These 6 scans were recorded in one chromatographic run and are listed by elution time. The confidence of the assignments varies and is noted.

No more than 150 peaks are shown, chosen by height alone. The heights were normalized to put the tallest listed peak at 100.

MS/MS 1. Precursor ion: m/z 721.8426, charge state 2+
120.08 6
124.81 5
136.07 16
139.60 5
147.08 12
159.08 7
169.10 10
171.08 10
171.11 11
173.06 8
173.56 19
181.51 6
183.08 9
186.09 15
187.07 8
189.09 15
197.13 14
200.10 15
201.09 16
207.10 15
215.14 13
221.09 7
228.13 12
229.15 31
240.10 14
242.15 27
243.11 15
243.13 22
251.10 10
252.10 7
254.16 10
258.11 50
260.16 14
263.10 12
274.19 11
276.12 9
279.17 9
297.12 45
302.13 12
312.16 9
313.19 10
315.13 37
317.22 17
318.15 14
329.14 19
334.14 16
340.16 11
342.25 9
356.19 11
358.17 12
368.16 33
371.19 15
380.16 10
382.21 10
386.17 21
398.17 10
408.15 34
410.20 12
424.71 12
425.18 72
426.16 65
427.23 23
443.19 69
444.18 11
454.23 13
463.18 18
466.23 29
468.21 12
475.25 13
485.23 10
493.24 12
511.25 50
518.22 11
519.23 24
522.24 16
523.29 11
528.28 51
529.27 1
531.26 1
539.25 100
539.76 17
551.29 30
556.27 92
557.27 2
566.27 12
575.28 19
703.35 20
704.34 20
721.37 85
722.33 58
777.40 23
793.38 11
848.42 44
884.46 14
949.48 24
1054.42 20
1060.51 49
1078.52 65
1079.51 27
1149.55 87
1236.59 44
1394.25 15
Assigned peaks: 207.10 -> y2+ +ST | 254.16 -> b2+ +RP | 551.29 -> b5+ +APE | 777.40 -> b7+ +PE | 848.42 -> b8+ +A | 424.71 -> b8++ | 949.48 -> b9+ +T | 475.25 -> b9++ | 1078.52 -> b10+ +E | 539.76 -> b10++ | 1149.55 -> b11+ +A | 575.28 -> b11++ | 1236.59 -> b12+ +S | 189.09 -> y2-H2O+ | 276.12 -> y3-H2O+ | 466.23 -> b9-H2O++ | 1060.51 -> b10-H2O+ | 531.26 -> b10-NH3++ | 566.27 -> b11-H2O++ | 302.13 -> EAT internal
Assignment: RPAPEPEATEASST
Certainty: firm, 99%
Formula: C59H95N17O25; Precursor mass error: +1.5 ppm; Explained intensity: 23%; Measured neutral mass: 1441.671 Da

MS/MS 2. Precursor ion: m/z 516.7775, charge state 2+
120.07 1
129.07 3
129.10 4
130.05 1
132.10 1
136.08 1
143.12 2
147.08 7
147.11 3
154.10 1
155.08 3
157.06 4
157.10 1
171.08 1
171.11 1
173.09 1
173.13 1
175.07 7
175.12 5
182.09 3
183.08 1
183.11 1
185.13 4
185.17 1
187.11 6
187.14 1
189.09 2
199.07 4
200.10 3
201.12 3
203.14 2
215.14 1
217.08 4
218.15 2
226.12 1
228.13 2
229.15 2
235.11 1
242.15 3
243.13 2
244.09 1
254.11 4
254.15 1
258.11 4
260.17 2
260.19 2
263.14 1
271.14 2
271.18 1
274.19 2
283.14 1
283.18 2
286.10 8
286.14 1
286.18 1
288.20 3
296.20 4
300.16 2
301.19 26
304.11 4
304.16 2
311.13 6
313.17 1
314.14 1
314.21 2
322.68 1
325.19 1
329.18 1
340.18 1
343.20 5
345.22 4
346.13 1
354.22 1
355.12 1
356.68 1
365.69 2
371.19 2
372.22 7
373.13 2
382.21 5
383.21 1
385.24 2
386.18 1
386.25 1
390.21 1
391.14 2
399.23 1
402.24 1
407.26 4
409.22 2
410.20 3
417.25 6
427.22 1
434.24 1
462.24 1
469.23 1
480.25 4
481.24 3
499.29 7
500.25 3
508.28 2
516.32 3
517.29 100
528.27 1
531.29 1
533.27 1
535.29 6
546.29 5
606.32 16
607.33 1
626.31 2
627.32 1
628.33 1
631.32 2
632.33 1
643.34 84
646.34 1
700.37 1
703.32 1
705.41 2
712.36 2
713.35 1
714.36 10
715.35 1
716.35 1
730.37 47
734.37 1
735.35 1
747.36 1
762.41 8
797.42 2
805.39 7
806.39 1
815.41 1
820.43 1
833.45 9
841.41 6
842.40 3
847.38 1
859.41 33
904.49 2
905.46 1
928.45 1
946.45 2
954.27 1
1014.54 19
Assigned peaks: 147.11 -> y1+ +K | 301.19 -> y3+ +PG | 372.22 -> y4+ +A | 535.29 -> y5+ +Y | 606.32 -> y6+ +A | 762.41 -> y8+ +GV | 833.45 -> y9+ +A | 904.49 -> y10+ +A | 200.10 -> b2+ +QA | 271.14 -> b3+ +A | 129.10 -> y1-H2O+ | 187.11 -> y2-NH3+ | 283.18 -> y3-H2O+ | 354.22 -> y4-H2O+ | 182.09 -> b2-H2O+ | 183.08 -> b2-NH3+ | 254.11 -> b3-NH3+ | 311.13 -> b4-NH3+ | 409.22 -> b5-H2O+ | 410.20 -> b5-NH3+ | 480.25 -> b6-H2O+ | 481.24 -> b6-NH3+ | 714.36 -> b8-H2O+ | 226.12 -> APG internal | 228.13 -> AGV internal | 136.08 -> immonium Y | 607.33 -> y6+ isotope
Assignment: QAAGVAYAPGK
Certainty: firm, 99%
Formula: C46H73N13O14; Precursor mass error: +0.4 ppm; Explained intensity: 21%; Measured neutral mass: 1031.540 Da

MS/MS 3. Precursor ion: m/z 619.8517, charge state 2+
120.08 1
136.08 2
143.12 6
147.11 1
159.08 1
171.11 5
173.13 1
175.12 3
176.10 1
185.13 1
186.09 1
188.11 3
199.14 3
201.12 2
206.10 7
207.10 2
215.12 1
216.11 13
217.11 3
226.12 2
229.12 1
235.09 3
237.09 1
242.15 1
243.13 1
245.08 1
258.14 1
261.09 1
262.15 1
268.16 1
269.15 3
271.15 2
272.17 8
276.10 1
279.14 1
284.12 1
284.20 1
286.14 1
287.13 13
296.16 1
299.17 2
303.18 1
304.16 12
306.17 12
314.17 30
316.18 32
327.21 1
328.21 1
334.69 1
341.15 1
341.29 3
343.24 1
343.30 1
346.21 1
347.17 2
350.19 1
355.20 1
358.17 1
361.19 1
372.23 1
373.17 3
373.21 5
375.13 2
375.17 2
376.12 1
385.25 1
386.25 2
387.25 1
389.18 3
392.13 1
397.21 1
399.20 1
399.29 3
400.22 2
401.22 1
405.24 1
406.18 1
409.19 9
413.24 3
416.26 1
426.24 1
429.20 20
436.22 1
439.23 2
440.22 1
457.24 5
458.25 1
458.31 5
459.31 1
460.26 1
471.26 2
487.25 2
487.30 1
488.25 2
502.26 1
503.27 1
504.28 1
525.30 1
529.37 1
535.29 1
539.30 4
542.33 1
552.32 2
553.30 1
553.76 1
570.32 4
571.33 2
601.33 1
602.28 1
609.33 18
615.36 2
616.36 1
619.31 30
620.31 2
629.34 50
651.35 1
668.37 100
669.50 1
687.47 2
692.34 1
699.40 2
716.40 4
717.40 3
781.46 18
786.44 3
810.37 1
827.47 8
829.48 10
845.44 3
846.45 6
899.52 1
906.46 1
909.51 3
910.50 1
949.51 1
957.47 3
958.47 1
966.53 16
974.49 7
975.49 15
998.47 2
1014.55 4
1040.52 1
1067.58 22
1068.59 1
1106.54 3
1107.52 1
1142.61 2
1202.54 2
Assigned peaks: 175.12 -> y1+ +R | 272.17 -> y2+ +P | 401.22 -> y3+ +E | 668.37 -> y6+ +PAV | 334.69 -> y6++ | 781.46 -> y7+ +I | 909.51 -> y8+ +Q | 1067.58 -> y10+ +TG | 171.11 -> b2+ +AV | 457.24 -> b5+ +TGQ | 570.32 -> b6+ +I | 966.53 -> b10+ | 651.35 -> y6-NH3+ | 439.23 -> b5-H2O+ | 552.32 -> b6-H2O+ | 553.30 -> b6-NH3+ | 143.12 -> a2+ | 542.33 -> a6+ | 258.14 -> VTG internal | 268.16 -> PAV internal | 287.13 -> TGQ internal | 299.17 -> GQI internal | 397.21 -> PAVE internal | 400.22 -> TGQI internal | 458.25 -> b5+ isotope | 571.33 -> b6+ isotope | 1068.59 -> y10+ isotope
Assignment: AVTGQIPAVEPR selected as M+1
Certainty: firm, 99%
Formula: C54H92N16O17; Explained intensity: 33%; Measured neutral mass: 1237.689 Da (M+1 peak)

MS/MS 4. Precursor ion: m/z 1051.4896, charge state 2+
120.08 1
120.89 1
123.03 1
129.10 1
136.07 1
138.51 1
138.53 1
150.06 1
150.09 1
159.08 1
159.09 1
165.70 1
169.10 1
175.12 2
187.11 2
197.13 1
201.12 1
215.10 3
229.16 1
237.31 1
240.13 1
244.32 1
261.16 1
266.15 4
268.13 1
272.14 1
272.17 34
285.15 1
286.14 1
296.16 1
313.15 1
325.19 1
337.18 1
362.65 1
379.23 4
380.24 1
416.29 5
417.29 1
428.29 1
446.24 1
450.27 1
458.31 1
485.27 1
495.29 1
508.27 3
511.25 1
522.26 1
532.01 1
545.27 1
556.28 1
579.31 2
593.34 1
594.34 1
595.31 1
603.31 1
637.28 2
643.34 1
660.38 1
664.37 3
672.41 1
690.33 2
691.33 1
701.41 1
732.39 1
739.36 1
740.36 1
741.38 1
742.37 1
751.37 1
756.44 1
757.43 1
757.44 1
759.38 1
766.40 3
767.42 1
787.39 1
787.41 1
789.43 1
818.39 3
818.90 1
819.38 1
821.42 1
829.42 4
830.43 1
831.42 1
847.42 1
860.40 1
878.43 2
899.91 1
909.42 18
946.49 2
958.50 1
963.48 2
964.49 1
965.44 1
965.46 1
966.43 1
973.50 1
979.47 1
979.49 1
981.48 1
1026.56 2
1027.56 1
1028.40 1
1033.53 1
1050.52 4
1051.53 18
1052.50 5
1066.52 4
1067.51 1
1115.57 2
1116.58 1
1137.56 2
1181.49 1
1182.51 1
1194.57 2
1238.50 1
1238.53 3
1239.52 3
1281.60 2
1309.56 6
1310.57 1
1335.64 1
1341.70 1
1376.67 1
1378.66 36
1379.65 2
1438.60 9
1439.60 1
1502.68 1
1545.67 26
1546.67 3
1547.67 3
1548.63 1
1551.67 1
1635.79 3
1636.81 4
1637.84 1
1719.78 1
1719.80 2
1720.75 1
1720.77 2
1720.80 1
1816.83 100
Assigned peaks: 175.12 -> y1+ +R | 272.17 -> y2+ +P | 965.44 -> y8+ | 1238.53 -> y11+ +GSE | 1309.56 -> y12+ +A | 1438.60 -> y13+ +E | 1719.78 -> y16+ +PAI | 1816.83 -> y17+ +P | 215.10 -> b2+ +DV | 286.14 -> b3+ +A | 664.37 -> b7+ | 899.91 -> y17-H2O++ | 268.13 -> b3-H2O+ | 187.11 -> a2+ | 169.10 -> AP internal | 266.15 -> APP internal | 337.18 -> APPA internal | 379.23 -> PPAI internal | 508.27 -> PPAIE internal | 579.31 -> PPAIEA internal | 120.08 -> immonium F | 380.24 -> PPAI internal isotope | 1310.57 -> y12+ isotope | 1439.60 -> y13+ isotope | 1720.77 -> y16+ isotope
Assignment: DVAPPAIEAGSEFSQDTDPR
Certainty: good, 90%
Formula: C89H136N24O35; Precursor mass error: +2.2 ppm; Explained intensity: 44%; Measured neutral mass: 2100.965 Da

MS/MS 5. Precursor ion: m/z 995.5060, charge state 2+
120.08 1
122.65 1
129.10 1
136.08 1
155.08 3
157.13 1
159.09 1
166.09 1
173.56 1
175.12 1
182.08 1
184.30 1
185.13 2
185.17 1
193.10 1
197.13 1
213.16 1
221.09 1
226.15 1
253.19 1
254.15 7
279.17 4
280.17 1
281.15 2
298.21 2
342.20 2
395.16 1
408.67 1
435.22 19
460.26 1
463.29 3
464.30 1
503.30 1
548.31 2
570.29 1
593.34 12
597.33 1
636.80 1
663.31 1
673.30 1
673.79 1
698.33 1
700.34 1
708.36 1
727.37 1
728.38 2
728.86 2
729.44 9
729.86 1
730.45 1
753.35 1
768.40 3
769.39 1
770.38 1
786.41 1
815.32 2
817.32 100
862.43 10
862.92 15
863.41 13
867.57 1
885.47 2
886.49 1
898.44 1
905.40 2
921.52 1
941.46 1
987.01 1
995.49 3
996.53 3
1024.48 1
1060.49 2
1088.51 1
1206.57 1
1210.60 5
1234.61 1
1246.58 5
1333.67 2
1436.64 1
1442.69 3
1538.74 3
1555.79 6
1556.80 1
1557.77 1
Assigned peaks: 182.08 -> y1+ +Y | 281.15 -> y2+ +V | 435.22 -> y4+ +PG | 548.31 -> y5+ +I | 213.16 -> b2+ +VI | 342.20 -> b3+ +E | 1088.51 -> b10+ | 1246.58 -> b12+ +SA | 1442.69 -> b14+ +PV | 1555.79 -> b15+ +I | 698.33 -> b7-H2O+ | 941.46 -> b9-H2O+ | 663.31 -> b13-H2O++ | 1538.74 -> b15-NH3+ | 769.39 -> b15-H2O++ | 185.17 -> a2+ | 987.01 -> precursor-NH3++ | 136.08 -> immonium Y | 1556.80 -> b15+ isotope
Assignment: VIEGDTTKDESAPVIPGVY
Certainty: good, 90%
Formula: C88H140N20O32; Precursor mass error: +1.6 ppm; Explained intensity: 18%; Measured neutral mass: 1988.997 Da

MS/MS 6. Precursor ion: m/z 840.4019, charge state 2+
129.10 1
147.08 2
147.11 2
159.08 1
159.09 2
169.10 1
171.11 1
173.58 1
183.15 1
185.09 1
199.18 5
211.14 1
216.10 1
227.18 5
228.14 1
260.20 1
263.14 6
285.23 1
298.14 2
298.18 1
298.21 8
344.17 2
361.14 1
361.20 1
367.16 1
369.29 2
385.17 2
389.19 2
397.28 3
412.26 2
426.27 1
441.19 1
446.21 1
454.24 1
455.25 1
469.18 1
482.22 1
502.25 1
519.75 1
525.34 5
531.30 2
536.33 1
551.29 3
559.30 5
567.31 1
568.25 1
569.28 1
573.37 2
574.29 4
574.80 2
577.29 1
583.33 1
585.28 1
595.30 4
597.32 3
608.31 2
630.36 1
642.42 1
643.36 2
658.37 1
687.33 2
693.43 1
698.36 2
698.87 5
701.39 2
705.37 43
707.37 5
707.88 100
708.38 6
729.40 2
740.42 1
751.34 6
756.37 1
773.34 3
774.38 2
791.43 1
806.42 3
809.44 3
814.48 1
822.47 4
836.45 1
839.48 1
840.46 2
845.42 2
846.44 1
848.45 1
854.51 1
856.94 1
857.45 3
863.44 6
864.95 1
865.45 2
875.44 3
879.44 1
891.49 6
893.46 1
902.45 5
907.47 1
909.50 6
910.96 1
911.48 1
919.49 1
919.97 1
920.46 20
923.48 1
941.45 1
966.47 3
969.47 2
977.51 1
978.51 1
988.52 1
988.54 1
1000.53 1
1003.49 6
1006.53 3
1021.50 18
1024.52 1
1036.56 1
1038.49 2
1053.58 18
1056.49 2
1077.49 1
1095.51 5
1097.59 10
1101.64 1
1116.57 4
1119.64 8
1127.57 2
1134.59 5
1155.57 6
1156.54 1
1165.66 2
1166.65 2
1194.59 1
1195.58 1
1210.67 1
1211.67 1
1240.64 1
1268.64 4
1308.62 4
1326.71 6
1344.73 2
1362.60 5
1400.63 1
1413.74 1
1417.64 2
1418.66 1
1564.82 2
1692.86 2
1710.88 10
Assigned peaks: 263.14 -> y2+ +PF | 751.34 -> y7+ | 879.44 -> y8+ +K | 966.47 -> y9+ +S | 1095.51 -> y10+ +E | 1194.59 -> y11+ +V | 1308.62 -> y12+ +N | 585.28 -> b6+ | 1417.64 -> b14+ | 1077.49 -> y10-H2O+ | 469.18 -> b5-NH3+ | 568.25 -> b6-NH3+ | 1400.63 -> b14-NH3+ | 159.09 -> immonium W | 1195.58 -> y11+ isotope
Assignment: GAGWNVESKPGYGNPF
Certainty: fair, 70%
Measured neutral mass: 1678.789 Da

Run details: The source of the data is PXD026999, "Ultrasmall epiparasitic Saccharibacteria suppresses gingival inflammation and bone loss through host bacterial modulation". The biological source of the sample is Schaalia odontolytica. The study asks how association with the ultrasmall epibiont Saccharibacteria (TM7) changes its host bacterium Schaalia odontolytica XH001 and its ability to induce periodontal inflammation. Cell wall proteomes of XH001 cultures with and without the TM7 epibiont (5 biological replicates each) were compared by nanoLC-MS/MS. Sample conditions: material: cell wall; medium: brain heart infusion (BHI) broth; time: 24 h growth; extract: mutanolysin-released cell wall proteins. Proteins were proteolysed with trypsin. MS used: Orbitrap Fusion.